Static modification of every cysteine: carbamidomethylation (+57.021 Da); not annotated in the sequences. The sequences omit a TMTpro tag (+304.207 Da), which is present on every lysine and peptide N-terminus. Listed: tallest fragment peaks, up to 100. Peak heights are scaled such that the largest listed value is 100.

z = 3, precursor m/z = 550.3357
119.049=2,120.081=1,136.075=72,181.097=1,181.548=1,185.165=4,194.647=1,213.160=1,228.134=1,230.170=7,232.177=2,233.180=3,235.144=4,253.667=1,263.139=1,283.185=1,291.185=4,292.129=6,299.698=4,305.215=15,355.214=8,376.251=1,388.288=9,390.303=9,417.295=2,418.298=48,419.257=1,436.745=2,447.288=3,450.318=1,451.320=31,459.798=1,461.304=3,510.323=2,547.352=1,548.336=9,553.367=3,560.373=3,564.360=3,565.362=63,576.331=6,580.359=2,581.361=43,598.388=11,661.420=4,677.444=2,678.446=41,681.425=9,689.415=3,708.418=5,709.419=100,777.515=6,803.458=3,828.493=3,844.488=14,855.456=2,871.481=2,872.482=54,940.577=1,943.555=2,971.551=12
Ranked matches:
1. IYQYVINK - confident
Modifications: only the fixed ones
Molecular formula: C66[13C]14H127N13[15N]4O19
Monoisotopic mass: 1647.9845 Da
Explained intensity: 84%
Cleavages seen: 7 of 7
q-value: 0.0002
Protein match: CTP synthase 1 (Ctps1, P70698)
Taxon: Mus musculus
Neutral mass: 1647.985 Da
Order taken from the database: none
Fragment annotation: y1+ (451.320), y2+ (565.362), y2++ (283.185), y3+ (678.446), y4+ (777.515), y5+ (940.577), b1+ (418.298), b2+ (581.361), b3+ (709.419), b4+ (872.482), b5+ (971.551), y2-H2O+ (547.352), y2-NH3+ (548.336), y3-NH3+ (661.420), b4-NH3+ (855.456), a1+ (390.303), a2+ (553.367), a3+ (681.425), a4+ (844.488), a5+ (943.555), int VI-CO (185.165), int VI (213.160), int IN (228.134), int YV-CO (235.144), int YV (263.139), int YQ (292.129), Y immonium (136.075), tag ion (305.215)

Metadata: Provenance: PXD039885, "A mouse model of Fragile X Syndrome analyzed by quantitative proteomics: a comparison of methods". Source organism: Mus musculus. Experimental condition: material: cerebellum; tmt mix: wild type and Fmr1 knockout. Digestion enzyme: trypsin. The instrument was Orbitrap Eclipse, and the fragmentation method was HCD.